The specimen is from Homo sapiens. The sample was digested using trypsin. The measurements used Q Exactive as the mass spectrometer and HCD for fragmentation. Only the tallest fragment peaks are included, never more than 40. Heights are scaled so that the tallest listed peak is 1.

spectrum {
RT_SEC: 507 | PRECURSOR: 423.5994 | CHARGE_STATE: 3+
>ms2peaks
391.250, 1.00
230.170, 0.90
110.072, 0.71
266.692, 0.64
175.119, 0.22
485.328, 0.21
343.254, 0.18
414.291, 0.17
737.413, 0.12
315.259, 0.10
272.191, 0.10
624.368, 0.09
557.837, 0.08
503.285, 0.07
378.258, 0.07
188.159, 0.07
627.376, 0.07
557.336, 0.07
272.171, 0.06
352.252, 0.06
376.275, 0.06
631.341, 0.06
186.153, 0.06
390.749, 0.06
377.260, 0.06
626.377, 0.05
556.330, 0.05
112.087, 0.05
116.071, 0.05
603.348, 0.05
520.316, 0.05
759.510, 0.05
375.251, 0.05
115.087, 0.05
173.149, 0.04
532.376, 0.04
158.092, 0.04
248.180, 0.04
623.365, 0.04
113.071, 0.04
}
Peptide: (tmt)-IAAHDK(tmt)R (confidence 0.95)
Modifications: a TMT 6/10/11-plex tag on the N-terminus and a TMT 6/10/11-plex tag on K6
Chemical formula: C50[13C]8H99N15[15N]2O14
Intensity explained: 57%
Bonds covered: 5 of 6
From protein: Transforming growth factor-beta-induced protein ig-h3 (TGFBI, Q15582)
Protein positions: 479-485
Termini: one end was not made by the enzyme
Residues the ladder does not order: H4-D5
Fragment assignments: 175.119 [y1], 532.376 [y2], 266.692 [y2^2+], 343.254 [b1], 414.291 [b2], 485.328 [b3], 737.413 [b5], 158.092 [y1-NH3], 315.259 [a1], 110.072 [imm(H)], 112.087 [imm(R-NH3)], 230.170 [intact tag]